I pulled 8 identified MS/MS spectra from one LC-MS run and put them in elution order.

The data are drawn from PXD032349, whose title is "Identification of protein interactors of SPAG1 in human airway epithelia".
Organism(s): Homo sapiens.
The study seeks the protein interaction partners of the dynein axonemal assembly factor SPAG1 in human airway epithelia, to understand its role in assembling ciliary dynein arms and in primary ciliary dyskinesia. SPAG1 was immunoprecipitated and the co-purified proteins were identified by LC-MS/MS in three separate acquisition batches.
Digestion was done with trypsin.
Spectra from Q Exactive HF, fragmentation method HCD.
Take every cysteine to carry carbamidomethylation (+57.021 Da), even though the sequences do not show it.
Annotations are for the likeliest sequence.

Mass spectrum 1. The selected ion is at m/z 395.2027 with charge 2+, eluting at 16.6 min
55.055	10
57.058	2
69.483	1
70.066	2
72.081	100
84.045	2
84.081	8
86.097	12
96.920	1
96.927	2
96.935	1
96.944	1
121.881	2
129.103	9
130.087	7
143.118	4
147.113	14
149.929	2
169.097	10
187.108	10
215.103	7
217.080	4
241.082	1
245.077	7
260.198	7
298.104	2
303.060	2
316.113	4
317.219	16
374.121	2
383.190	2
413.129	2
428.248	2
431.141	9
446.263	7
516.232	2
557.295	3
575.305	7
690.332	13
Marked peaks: y1 +K (147.11), y2 +L (260.20), y3 +G (317.22), y4 +E (446.26), y5 +E (575.31), y6 +D (690.33), b2 +VD (215.10), y1-H2O (129.10), y1-NH3 (130.09), y4-H2O (428.25), y5-H2O (557.30), a2 (187.11), int DE-CO (217.08), int DE (245.08), int EEG-H2O (298.10), int EEG (316.11), int DEE (374.12), int DEEG (431.14), Imm-V (72.08), Imm-E-H2O (84.05), Imm-K-NH3 (84.08), Imm-L/I (86.10)
Best hit: VDEEGLK
Certainty: confident, 99%
Other contenders: none found
Modified residues: none
Theoretical neutral mass: 788.3916 Da
Bonds covered: 6 of 6
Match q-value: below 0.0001
Order not fixed by the main ion series: none

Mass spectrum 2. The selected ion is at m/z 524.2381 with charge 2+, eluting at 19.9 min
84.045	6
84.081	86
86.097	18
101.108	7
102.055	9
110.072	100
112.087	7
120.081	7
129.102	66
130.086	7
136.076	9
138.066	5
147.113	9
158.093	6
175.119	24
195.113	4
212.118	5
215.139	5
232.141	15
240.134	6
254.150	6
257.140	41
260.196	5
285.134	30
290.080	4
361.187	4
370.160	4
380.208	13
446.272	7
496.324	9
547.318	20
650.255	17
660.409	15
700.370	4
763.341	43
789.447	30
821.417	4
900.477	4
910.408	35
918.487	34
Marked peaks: y1 +R (175.12), y2 +G (232.14), y3 +E (361.19), y5 +CE (650.26), y6 +L (763.34), y7 +F (910.41), b2 +HF (285.13), y1-NH3 (158.09), b3-H2O (380.21), a2 (257.14), int CE (290.08), Imm-E-H2O (84.05), Imm-L/I (86.10), Imm-E (102.06), Imm-H (110.07), Imm-R-NH3 (112.09), Imm-F (120.08)
Best hit: HFLCEEGR
Certainty: confident, 99%
Other contenders: none found
Modified residues: only the fixed ones
Theoretical neutral mass: 1046.4604 Da
Bonds covered: 6 of 7
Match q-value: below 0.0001
Order not fixed by the main ion series: C4-E5

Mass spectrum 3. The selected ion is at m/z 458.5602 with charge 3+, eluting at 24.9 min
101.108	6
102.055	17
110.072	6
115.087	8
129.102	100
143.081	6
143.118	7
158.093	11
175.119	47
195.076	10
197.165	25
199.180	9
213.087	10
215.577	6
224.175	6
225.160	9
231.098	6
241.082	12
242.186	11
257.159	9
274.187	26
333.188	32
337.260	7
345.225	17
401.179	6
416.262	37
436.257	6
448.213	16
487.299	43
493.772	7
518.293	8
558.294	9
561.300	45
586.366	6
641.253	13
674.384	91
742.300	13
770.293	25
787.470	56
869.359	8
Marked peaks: y1 +R (175.12), y2 +V (274.19), y3 +A (345.23), y4 +A (416.26), y5 +A (487.30), y6 +V (586.37), y8++ +RE (436.26), y9++ +D (493.77), y10++ +E (558.29), y1-NH3 (158.09), y2-NH3 (257.16), b2-H2O (241.08), b5-H2O (641.25), b6-H2O (770.29), b7-H2O (869.36), a1 (102.06), a2 (231.10), int EDR (401.18)
Best hit: EEEDREVAAAVR
Certainty: confident, 99%
Other contenders: none found
Modified residues: none
Theoretical neutral mass: 1372.6583 Da
Bonds covered: 9 of 11
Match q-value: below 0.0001
Order not fixed by the main ion series: R5-E6

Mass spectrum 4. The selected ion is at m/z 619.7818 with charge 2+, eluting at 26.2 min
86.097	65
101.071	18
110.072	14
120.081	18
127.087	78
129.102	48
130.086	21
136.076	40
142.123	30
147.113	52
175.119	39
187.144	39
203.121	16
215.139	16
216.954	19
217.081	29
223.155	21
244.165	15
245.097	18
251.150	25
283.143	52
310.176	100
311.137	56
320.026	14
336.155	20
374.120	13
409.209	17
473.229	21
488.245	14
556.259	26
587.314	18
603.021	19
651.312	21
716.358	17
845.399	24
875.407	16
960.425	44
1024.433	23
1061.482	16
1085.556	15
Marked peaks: y1 +R (175.12), y5 (651.31), y8 +DEE (1024.43), b2 +LT (215.14), y4-CH4SO (488.25), y5-CH4SO (587.31), y6-CH4SO (716.36), y7-CH4SO (845.40), y8-CH4SO (960.43), a2 (187.14), Imm-L/I (86.10)
Best hit: LTDEEVEM(+15.99)TR
Certainty: fairly confident, 90%
Other contenders: none found
Modified residues: oxidation on M8
Theoretical neutral mass: 1237.5496 Da
Bonds covered: 3 of 9
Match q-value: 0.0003
Order not fixed by the main ion series: L1-T2, D3-E5, V6-T9

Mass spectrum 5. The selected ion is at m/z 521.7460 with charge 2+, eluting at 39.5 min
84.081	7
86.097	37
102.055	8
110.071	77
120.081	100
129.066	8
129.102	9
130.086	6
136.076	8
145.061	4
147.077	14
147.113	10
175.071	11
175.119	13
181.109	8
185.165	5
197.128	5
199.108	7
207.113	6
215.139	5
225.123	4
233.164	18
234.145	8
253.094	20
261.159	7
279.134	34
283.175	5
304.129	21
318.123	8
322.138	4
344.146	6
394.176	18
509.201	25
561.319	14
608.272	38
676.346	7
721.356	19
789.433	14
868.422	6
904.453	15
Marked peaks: y1 +K (147.11), y2 +S (234.15), y3 +C (394.18), y4 +D (509.20), y5 +V (608.27), y6 +L (721.36), y7 +F (868.42), b2 +SS (175.07), b3 +F (322.14), y1-H2O (129.10), y1-NH3 (130.09), b3-H2O (304.13), a2 (147.08), int FL-CO (233.16), int FL (261.16), Imm-K-NH3 (84.08), Imm-L/I (86.10), Imm-F (120.08)
Best hit: SSFLVDCSK
Certainty: confident, 99%
Other contenders: none found
Modified residues: only the fixed ones
Theoretical neutral mass: 1041.4801 Da
Bonds covered: 7 of 8
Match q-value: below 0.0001
Order not fixed by the main ion series: none
Probable co-eluting peptide: HDLDLICR (2+), giving y1 (175.12), b2 (253.09), y4 (561.32), y5 (676.35), y6 (789.43), y7 (904.45)

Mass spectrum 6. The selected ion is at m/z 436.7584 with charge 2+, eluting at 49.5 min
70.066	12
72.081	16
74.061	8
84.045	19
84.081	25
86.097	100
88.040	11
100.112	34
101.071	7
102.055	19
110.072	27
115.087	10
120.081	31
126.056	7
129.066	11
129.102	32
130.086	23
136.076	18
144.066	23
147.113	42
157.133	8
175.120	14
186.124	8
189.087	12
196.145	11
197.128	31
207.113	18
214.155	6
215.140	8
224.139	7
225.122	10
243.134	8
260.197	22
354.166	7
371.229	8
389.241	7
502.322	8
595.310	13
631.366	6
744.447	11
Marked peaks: y1 +K (147.11), y2 +I (260.20), y3 +E (389.24), y4 +L (502.32), y5 +E (631.37), y6 +L (744.45), y1-H2O (129.10), y1-NH3 (130.09), y3-H2O (371.23), b2-H2O (224.14), b2-NH3 (225.12), b3-NH3 (354.17), b5-H2O (595.31), a1 (101.07), a2 (214.16), Imm-E-H2O (84.05), Imm-K-NH3 (84.08), Imm-L/I (86.10), Imm-E (102.06)
Best hit: QLELEIK
Certainty: confident, 98%
Other contenders: none found
Modified residues: none
Theoretical neutral mass: 871.5015 Da
Bonds covered: 6 of 6
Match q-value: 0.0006
Order not fixed by the main ion series: none

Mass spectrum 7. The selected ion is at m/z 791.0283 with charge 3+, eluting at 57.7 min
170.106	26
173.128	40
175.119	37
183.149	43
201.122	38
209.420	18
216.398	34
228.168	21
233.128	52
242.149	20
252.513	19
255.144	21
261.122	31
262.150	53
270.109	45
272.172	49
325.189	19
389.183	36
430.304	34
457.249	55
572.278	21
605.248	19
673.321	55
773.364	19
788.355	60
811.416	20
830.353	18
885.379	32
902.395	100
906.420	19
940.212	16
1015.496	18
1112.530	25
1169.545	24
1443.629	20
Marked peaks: y1 +R (175.12), y2 +P (272.17), y4 +AN (457.25), y5 +D (572.28), y6 +T (673.32), y7 +D (788.36), y8 +N (902.40), y10 +PI (1112.53), y11 +G (1169.55), y2-NH3 (255.14), y8-NH3 (885.38), b3-H2O (270.11), int IQ (242.15), int PIN (325.19)
Best hit: GTELDDGIQADSGPINDTDANPR
Certainty: fairly confident, 90%
Other contenders: none found
Modified residues: none
Theoretical neutral mass: 2370.0571 Da
Bonds covered: 9 of 22
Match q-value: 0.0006
Order not fixed by the main ion series: G1-S12, P14-I15, A20-N21

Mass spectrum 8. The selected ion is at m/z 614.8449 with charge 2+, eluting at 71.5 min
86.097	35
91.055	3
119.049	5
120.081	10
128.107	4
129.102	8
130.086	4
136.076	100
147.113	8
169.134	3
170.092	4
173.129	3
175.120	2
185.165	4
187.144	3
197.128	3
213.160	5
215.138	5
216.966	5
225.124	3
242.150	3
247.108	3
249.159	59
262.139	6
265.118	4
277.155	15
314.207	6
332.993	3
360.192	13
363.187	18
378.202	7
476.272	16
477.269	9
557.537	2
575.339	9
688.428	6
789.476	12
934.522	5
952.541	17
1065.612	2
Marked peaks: y1 +K (147.11), y2 +D (262.14), y3 +T (363.19), y4 +I (476.27), y5 +V (575.34), y6 +L (688.43), y7 +T (789.48), y8 +Y (952.54), y9 +L (1065.61), b2 +YL (277.16), y1-H2O (129.10), y1-NH3 (130.09), y8-H2O (934.52), a2 (249.16), int LV-CO (185.17), int TL-CO (187.14), int TL-H2O (197.13), int LV (213.16), int TL (215.14), int YT-H2O (247.11), int YT (265.12), int TLV (314.21), int LYT-H2O (360.19), int LYT (378.20), int YTLV (477.27), Imm-L/I (86.10), Imm-Y (136.08)
Best hit: YLYTLVITDK
Certainty: confident, 99%
Other contenders: none found
Modified residues: none
Theoretical neutral mass: 1227.6751 Da
Bonds covered: 9 of 9
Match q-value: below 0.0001
Order not fixed by the main ion series: none